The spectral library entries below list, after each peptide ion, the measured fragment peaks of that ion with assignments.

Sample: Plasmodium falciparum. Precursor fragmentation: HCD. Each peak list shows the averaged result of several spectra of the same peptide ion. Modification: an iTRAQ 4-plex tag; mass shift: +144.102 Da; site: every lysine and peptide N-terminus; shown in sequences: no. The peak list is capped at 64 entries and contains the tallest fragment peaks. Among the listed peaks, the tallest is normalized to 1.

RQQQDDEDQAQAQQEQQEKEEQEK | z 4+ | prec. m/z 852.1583
189.018[0.18]
205.014[0.44]
243.029[0.09]
257.008[1.00]
275.019[0.12]
285.002[0.26]
286.010[0.07]
291.214[0.15] y1
303.013[0.19]
334.949[0.09]
400.710[0.22] b5(2+)
415.944[0.08]
420.256[0.09] y2
458.224[0.69] b6(2+)
491.941[0.48]
510.946[0.11]
522.745[0.15] b7(2+)
539.806[0.15] y6(2+)
571.750[0.10] b8-NH3(2+)
574.956[0.11]
579.759[0.09]
580.259[0.97] b8(2+)
588.771[0.14]
589.954[0.09]
590.950[0.10]
598.944[0.10]
599.948[0.30]
600.934[0.15]
610.901[0.16]
616.951[0.17]
617.958[0.38]
618.944[0.34]
626.898[0.23]
630.292[0.09]
635.778[0.11] b9-NH3(2+)
636.954[0.12]
643.935[0.29]
644.288[0.52] b9(2+)
644.924[0.36]
653.877[0.29]
654.891[0.45]
660.939[0.18]
661.944[0.65]
662.936[0.58]
670.885[0.10]
677.354[0.12] y4
679.808[0.25] b10(2+)
679.951[0.13]
680.947[0.18]
685.388[0.10] b4
697.965[0.08]
698.880[0.37]
742.870[0.17]
743.836[0.23] b11(2+)
796.901[0.10] y10(2+)
860.928[0.18] y11(2+)
916.448[0.15] y12-NH3(2+)
961.487[0.10]
Probability correct: 99%

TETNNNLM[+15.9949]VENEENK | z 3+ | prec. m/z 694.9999
291.213[0.43] y1
401.174[0.16]
405.256[0.47] y2
409.690[0.60]
466.232[0.61]
531.239[0.23]
534.300[0.32] y3
539.750[0.21]
646.300[0.30]
661.998[0.33]
662.649[0.31]
667.988[0.23]
673.665[0.29] prec-CH4SO(3+)
689.316[0.20] prec-NH3(3+)
704.333[0.42] b5
760.360[0.11] y5-NH3
777.383[0.65] y5
818.375[1.00] b6
819.368[0.27] b6 isotope
889.408[0.14] y6-NH3
906.423[0.64] y6
931.459[0.51] b7
1005.494[0.65] y7
1078.497[0.31] b8
1152.528[0.24] y8
Probability correct: 99%

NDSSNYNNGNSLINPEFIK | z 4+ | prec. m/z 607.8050
102.055[0.20] imm. E
110.072[0.06]
129.103[0.08]
133.061[0.06]
136.076[0.71] imm. Y
145.109[0.09] intact tag
147.113[0.05]
173.129[0.04] int SL-CO
175.120[0.05]
179.049[0.06]
184.073[0.05] int SN-H2O
199.109[0.12] int PE-CO
201.124[0.05] int SL
202.083[0.06] int SN
212.068[0.05]
212.104[0.07] int NP
227.104[0.13] int PE
228.135[0.11] int IN
229.094[0.05] int NN
230.079[0.05]
241.083[0.11]
259.093[0.08]
259.153[0.07] b1
289.212[0.06]
291.216[1.00] y1
339.155[0.04]
356.121[0.04]
374.178[0.13] b2
389.237[0.14] y5(2+)
403.676[0.05]
404.301[0.40] y2
420.256[0.07]
422.258[0.48]
443.201[0.04] b3-H2O
461.213[0.10] b3
468.201[0.05]
530.235[0.08] b4-H2O
535.342[0.23]
548.246[0.08] b4
551.370[0.47] y3
639.248[0.05]
644.278[0.08] b5-H2O
646.376[0.05]
647.759[0.06]
648.256[0.06]
656.765[0.05]
662.289[0.55] b5
662.390[0.06]
664.386[0.11]
677.305[0.18]
680.413[0.10] y4
704.363[0.08]
742.459[0.06]
777.466[0.36] y5
793.427[0.06] y13-H2O(2+)
797.361[0.05] a6
806.348[0.17]
825.353[0.16] b6
891.512[0.10] y6
904.323[0.04]
935.392[0.14]
939.398[0.10] b7
1064.433[0.09]
1193.475[0.08]
Probability correct: 99%

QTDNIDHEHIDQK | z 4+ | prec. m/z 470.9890
110.071[0.32] imm. H
136.076[0.11]
145.107[0.21] intact tag
175.119[0.12]
221.103[0.19]
249.098[0.15]
253.093[0.23]
291.215[0.90] y1
295.023[0.12]
323.019[0.14]
339.014[0.18]
347.729[0.11]
370.693[0.13]
371.278[0.13]
376.244[0.20]
378.246[0.59]
388.267[0.12]
390.284[0.15]
397.736[0.11]
401.263[0.21] y2-H2O
402.246[0.71] y2-NH3
404.300[0.13]
419.274[0.23] y2
434.999[0.17]
440.300[0.20]
454.247[0.12]
454.280[0.15]
455.249[0.41]
462.280[0.19]
465.596[0.15]
465.929[0.19]
466.265[0.25]
466.593[0.15]
488.297[0.29]
489.241[0.35] b3
489.280[0.70]
504.302[0.20]
506.306[0.54]
509.330[0.12]
511.336[0.39]
519.278[0.12]
522.764[0.18]
525.776[0.14] y7(2+)
529.348[0.18]
534.300[0.34] y3
544.369[0.11]
546.374[0.31]
567.363[0.20]
573.372[0.19]
579.306[0.17]
583.288[0.17] y8(2+)
603.282[0.56] b4
617.780[0.11] b9(2+)
619.328[0.35]
621.332[1.00]
635.849[0.23]
655.403[0.21]
657.406[0.67]
696.406[0.13]
710.430[0.17]
758.392[0.11]
784.443[0.12] y5
797.463[0.44]
831.396[0.12] b6
Probability correct: 99%